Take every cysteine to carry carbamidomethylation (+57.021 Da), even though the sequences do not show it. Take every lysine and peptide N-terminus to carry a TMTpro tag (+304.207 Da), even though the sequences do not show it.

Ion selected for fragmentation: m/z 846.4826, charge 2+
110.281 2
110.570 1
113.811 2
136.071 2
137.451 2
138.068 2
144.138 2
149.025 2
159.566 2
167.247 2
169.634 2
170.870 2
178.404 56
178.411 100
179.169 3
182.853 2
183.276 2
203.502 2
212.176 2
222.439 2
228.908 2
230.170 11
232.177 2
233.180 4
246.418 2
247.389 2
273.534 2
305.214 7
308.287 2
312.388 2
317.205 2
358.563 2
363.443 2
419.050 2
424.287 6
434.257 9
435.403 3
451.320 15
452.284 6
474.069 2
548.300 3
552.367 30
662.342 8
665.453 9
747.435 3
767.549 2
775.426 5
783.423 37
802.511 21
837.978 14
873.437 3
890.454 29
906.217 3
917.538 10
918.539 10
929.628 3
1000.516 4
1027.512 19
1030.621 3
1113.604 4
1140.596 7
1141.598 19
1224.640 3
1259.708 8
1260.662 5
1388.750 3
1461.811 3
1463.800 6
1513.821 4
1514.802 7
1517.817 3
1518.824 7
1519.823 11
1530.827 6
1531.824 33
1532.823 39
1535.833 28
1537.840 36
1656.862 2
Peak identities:
  451.32 y1 +K
  552.37 y2 +T
  665.45 y3 +I
  802.51 y4 +H
  917.54 y5 +D
  1030.62 y6 +I
  434.26 b1 +E
  548.30 b2 +N
  662.34 b3 +N
  775.43 b4 +I
  890.45 b5 +D
  1027.51 b6 +H
  1140.60 b7 +I
  747.44 a4
  305.21 cleaved tag
  918.54 y5 iso1
Assignment: ENNIDHITK
Reliability: 99%
Competing matches: none
Mods: only the fixed ones
Chemical formula: C61[13C]14H124N16[15N]4O23
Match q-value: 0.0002
Source protein: Acyl-CoA-binding domain-containing protein 6 (ACBD6, Q9BR61)
Position in protein: 168-176
Protein's organism: Homo sapiens

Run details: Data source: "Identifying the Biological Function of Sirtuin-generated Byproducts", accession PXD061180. Taxonomy: Homo sapiens. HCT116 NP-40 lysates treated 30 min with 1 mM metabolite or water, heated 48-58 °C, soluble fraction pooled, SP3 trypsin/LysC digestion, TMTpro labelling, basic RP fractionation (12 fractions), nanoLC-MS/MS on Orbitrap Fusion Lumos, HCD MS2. Sample conditions: strain: HCT116; material: cell lysate; extract: soluble fraction after 48-58 °C heat gradient; multiplexed treatments: water control, O-acetyl-ADP-ribose, ADP-ribose, nicotinamide, NAD, AMP (1 mM each). For digestion, trypsin was used. Recorded with HCD fragmentation (instrument: Orbitrap Fusion Lumos).